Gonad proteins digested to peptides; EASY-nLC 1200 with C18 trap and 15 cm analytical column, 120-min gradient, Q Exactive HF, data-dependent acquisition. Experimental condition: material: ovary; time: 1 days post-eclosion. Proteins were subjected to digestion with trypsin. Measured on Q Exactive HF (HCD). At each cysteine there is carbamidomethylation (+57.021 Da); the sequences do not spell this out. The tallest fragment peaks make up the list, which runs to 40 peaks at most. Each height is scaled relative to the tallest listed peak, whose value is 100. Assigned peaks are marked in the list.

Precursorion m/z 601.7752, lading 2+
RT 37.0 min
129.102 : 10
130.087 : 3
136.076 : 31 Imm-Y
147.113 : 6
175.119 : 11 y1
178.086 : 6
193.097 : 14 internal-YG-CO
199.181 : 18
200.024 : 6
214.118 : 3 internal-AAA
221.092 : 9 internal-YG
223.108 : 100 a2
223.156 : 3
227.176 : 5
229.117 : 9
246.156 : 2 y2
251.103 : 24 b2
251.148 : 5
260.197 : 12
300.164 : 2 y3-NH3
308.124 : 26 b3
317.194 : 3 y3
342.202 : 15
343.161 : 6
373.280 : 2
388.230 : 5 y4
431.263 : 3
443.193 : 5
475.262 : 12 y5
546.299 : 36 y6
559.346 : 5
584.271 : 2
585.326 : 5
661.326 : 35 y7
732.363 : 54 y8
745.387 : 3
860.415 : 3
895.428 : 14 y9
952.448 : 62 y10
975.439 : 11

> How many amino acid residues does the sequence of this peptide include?
It contains 12 residues.

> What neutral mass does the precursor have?
Computed: 1201.536 Da. Method: (m/z − 1.00728) × 2.

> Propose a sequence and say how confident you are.
- SYGYADASAAAR - high, 99%

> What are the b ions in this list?
b2 and b3.